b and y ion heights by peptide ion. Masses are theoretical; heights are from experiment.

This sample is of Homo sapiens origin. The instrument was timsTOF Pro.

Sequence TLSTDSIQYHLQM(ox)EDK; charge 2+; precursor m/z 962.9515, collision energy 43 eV
215.14[95] [b2]
262.14[48] [y2]
518.25[88] [b5]
538.22[27] [y4]
605.28[93] [b6]
666.28[54] [y5]
718.36[79] [b7]
779.36[99] [y6]
846.42[52] [b8]
916.42[49] [y7]
1009.48[40] [b9]
1079.48[12] [y8]
1207.54[13] [y9]
1259.63[22] [b11]
1320.63[26] [y10]
1407.66[100] [y11]
1663.76[13] [b14]

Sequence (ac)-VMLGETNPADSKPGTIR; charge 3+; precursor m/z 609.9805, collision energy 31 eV
273.13[61] [b2]
386.21[31] [b3]
437.24[72] [y8^2+]
443.23[21] [b4]
472.76[82] [y9^2+]
521.29[22] [y10^2+]
543.32[64] [y5]
572.27[31] [b5]
578.31[100] [y11^2+]
693.35[45] [y13^2+]
721.87[80] [y14^2+]
758.45[22] [y7]
778.41[50] [y15^2+]
787.37[12] [b7]
873.48[75] [y8]
944.52[11] [y9]
1041.57[21] [y10]

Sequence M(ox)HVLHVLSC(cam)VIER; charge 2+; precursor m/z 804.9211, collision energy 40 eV
285.10[50] [b2]
384.17[100] [b3]
417.25[35] [y3]
497.25[39] [b4]
516.31[25] [y4]
634.31[29] [b5]
676.34[28] [y5]
733.38[49] [b6]
763.38[34] [y6]
846.47[5] [b7]
876.46[40] [y7]
975.53[20] [y8]
1112.59[31] [y9]
1225.67[25] [y10]
1324.74[12] [y11]

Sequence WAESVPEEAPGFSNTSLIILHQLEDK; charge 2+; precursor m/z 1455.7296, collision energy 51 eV
573.27[100] [b5]
632.33[45] [y5]
769.38[82] [y6]
882.47[72] [y7]
995.55[63] [y8]

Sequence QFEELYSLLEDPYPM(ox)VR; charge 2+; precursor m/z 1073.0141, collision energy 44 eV
274.19[32] [y2]
276.13[44] [b2]
405.18[26] [b3]
518.28[92] [y4]
534.22[19] [b4]
647.30[62] [b5]
681.34[44] [y5]
778.39[100] [y6]
810.37[32] [b6]
893.42[40] [y7]
897.40[37] [b7]
1010.48[28] [b8]
1022.46[47] [y8]
1123.57[50] [b9]
1135.55[31] [y9]
1248.63[25] [y10]
1252.61[6] [b10]
1335.66[22] [y11]
1367.64[22] [b11]
1627.75[33] [b13]

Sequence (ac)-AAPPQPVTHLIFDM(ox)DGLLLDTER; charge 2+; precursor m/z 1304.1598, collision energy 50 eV
282.14[61] [b3]
379.20[28] [b4]
520.24[29] [y4]
703.38[54] [b7]
916.51[67] [y8]
1031.54[100] [y9]
1167.65[15] [b11]
1178.57[82] [y10]

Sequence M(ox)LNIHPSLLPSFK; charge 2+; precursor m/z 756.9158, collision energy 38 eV
261.13[13] [b2]
294.18[50] [y2]
375.17[60] [b3]
381.21[43] [y3]
478.27[100] [y4]
488.25[29] [b4]
591.35[33] [y5]
625.31[66] [b5]
704.43[25] [y6]
791.47[10] [y7]
809.40[23] [b7]
888.52[97] [y8]
922.48[30] [b8]
1025.58[29] [y9]
1035.57[26] [b9]
1138.66[10] [y10]
1219.65[4] [b11]
1252.70[17] [y11]
1366.72[15] [b12]

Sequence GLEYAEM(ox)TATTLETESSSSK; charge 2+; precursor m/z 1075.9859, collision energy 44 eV
321.18[69] [y3]
408.21[74] [y4]
463.22[65] [b4]
534.26[61] [b5]
624.28[62] [y6]
663.30[39] [b6]
725.33[45] [y7]
810.33[25] [b7]
854.37[27] [y8]
967.46[70] [y9]
1068.51[63] [y10]
1169.55[100] [y11]
1488.67[15] [y14]

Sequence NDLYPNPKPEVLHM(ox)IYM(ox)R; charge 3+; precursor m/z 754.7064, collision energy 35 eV
230.08[58] [b2]
343.16[74] [b3]
441.70[64] [y6^2+]
485.22[24] [y3]
506.22[50] [b4]
598.30[23] [y4]
660.83[58] [y10^2+]
717.32[19] [b6]
745.34[31] [y5]
759.39[36] [b13^2+]
773.40[31] [y12^2+]
814.37[15] [b7]
830.42[41] [y13^2+]
878.95[100] [y14^2+]
882.40[12] [y6]
960.48[34] [y15^2+]
995.48[23] [y7]
1267.63[19] [b11]
1320.64[14] [y10]
1380.72[17] [b12]
1545.79[26] [y12]

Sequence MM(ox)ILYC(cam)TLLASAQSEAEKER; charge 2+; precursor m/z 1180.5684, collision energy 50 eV
304.16[37] [y2]
392.17[100] [b3]
432.26[54] [y3]
505.25[33] [b4]
632.34[48] [y5]
668.31[40] [b5]
761.38[83] [y6]
828.35[51] [b6]
848.41[29] [y7]
929.39[31] [b7]
1042.48[25] [b8]
1134.54[65] [y10]
1205.58[52] [y11]
1226.60[26] [b10]
1313.63[38] [b11]
1318.66[58] [y12]

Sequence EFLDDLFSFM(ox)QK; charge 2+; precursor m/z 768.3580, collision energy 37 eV
275.17[31] [y2]
277.12[69] [b2]
390.20[70] [b3]
422.21[41] [y3]
505.23[7] [b4]
569.28[42] [y4]
620.26[72] [b5]
656.31[100] [y5]
733.34[25] [b6]
803.38[91] [y6]
880.41[22] [b7]
916.46[52] [y7]
967.44[13] [b8]
1031.49[29] [y8]
1146.51[50] [y9]
1259.60[36] [y10]

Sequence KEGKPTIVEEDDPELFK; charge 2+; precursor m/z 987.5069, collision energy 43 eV
258.14[35] [b2]
407.27[71] [y3]
443.26[35] [b4]
536.31[33] [y4]
633.36[100] [y5]
748.39[32] [y6]
754.45[9] [b7]
863.41[19] [y7]
1121.50[27] [y9]